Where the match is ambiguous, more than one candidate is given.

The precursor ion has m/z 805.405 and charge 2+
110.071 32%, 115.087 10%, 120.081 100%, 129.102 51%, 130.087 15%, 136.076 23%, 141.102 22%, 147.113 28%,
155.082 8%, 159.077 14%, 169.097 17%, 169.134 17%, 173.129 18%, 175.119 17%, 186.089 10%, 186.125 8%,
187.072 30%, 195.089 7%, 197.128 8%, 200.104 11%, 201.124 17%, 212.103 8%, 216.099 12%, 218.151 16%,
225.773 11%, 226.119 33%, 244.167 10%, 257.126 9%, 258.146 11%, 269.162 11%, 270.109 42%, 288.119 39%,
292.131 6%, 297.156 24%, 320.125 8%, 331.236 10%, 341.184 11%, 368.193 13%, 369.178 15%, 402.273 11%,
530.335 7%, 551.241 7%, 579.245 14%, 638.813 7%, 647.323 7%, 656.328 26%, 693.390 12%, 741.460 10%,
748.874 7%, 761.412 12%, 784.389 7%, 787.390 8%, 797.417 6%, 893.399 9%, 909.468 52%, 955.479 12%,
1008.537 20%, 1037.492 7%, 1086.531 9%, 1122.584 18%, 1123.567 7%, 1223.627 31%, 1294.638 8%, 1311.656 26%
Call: GETVTNVSEYQAIAK
ID confidence: 99%
Modifications: none
Theoretical neutral mass: 1608.7995 Da
Explained intensity: 41%
Bonds covered: 12 of 14
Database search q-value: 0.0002
Species: Triticum aestivum
Fragment annotation: 129.102 [y1-H2O] | 130.087 [y1-NH3] | 136.076 [imm Y] | 147.113 [y1] | 159.077 [a2] | 187.072 [b2] | 201.124 [y2-NH3] | 218.151 [y2] | 270.109 [b3-H2O] | 288.119 [b3] | 331.236 [y3] | 369.178 [b4-H2O] | 402.273 [y4] | 530.335 [y5] | 693.390 [y6] | 909.468 [y8] | 1008.537 [y9] | 1122.584 [y10] | 1223.627 [y11]

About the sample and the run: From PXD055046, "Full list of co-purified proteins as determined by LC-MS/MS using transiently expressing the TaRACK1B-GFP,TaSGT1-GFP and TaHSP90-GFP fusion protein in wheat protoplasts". The sample analysed here came from Triticum aestivum. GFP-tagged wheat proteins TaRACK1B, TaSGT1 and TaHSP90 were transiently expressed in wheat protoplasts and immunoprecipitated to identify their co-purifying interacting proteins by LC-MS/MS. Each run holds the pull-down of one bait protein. Sample details: material: protoplasts; genotype: transient expression of TaSGT1-GFP; treatment: bait TaSGT1-GFP; time: 16 h after transfection; extract: immunoprecipitation eluate. The digest was prepared with trypsin. Fragmentation method: HCD.